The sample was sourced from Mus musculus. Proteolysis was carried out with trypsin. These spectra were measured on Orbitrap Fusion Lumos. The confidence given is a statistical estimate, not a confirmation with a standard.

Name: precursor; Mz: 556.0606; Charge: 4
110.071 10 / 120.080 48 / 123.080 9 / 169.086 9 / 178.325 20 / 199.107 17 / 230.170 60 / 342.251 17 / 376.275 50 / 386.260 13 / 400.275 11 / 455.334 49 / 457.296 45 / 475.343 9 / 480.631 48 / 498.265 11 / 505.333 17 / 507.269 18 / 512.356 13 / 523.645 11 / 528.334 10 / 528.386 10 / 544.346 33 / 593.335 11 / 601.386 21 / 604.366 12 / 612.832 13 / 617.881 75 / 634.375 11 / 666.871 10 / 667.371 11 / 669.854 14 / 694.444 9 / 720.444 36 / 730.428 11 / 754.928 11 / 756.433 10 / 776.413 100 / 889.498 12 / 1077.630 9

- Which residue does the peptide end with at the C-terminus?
  Lysine (K)

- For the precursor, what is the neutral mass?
  Taking the proton mass 1.00728 off the m/z and then multiplying by 4 gives 2220.213 Da.

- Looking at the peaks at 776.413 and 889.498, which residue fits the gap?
  Between the peaks lies a gap of 113.085, matching leucine or isoleucine (L/I), for which the residue mass is 113.084.

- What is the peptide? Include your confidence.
  (+229.16)-GIGFGDIFK(+229.16)EGS(+79.97)VK(+229.16)
Confidence in the match: 99%
Other contenders: none in contention

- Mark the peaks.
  {"y1 +K(+229.16)": 376.275, "y2 +V": 475.343, "y6(2+)": 593.335, "y7(2+) +F": 666.871, "b2 +(+229.16)-GI": 400.275, "b3 +G": 457.296, "b4 +F": 604.366, "b6 +GD": 776.413, "b7 +I": 889.498, "y4-H3PO4": 601.386, "y5-H3PO4": 730.428, "y6-H3PO4(2+)": 544.346, "y7-H3PO4(2+)": 617.881, "int. FK(+229.16)": 505.333, "int. FK(+229.16)E": 634.375, "imm(F)": 120.080, "intact tag": 230.170, "y7(2+) M+1": 667.371}

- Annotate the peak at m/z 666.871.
  Ion: y7(2+). m/z: 666.871. Corresponds to the last 7 residues (FKEGSVK), charge 2+.